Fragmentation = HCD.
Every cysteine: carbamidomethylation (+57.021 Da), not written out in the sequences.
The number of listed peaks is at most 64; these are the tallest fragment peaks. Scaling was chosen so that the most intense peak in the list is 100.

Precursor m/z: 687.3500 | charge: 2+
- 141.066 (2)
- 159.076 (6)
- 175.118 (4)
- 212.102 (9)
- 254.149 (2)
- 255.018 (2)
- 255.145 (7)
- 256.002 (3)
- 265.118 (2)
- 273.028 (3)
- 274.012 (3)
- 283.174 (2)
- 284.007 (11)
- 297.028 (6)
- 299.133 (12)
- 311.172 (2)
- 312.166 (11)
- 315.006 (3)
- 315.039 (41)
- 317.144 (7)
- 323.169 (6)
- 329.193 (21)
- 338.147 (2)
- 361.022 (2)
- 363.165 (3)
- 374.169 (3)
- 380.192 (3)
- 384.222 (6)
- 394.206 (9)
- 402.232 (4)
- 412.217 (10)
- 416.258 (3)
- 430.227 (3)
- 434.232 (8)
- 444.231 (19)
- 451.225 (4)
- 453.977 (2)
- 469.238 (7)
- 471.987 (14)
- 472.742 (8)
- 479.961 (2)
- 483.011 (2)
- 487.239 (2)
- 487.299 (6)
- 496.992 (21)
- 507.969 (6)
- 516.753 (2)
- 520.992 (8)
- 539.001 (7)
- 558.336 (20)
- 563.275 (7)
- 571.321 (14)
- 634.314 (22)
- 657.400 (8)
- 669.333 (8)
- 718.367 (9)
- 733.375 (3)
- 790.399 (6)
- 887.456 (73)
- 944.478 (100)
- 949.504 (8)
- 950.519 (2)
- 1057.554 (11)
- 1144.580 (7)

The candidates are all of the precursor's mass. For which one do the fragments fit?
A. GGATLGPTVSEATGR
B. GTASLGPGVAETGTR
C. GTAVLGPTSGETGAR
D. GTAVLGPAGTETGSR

B: GTASLGPGVAETGTR. Number of matched b and y ions: 1 for A, 15 for B, 3 for C and 3 for D.

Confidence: probable
Ion assignments:
141.07,b(2)-H2O
159.08,b(2)
175.12,y(1)
212.10,b(3)-H2O
254.15,int PGV
299.13,b(4)-H2O
311.17,int GPGV
317.14,b(4)
402.23,a(5)
412.22,b(5)-H2O
430.23,b(5)
434.23,y(4)
444.23,y(9)++
469.24,b(6)-H2O
472.74,y(10)++
563.28,y(5)
634.31,y(6)
733.38,y(7)
790.40,y(8)
887.46,y(9)
944.48,y(10)
1057.55,y(11)
1144.58,y(12)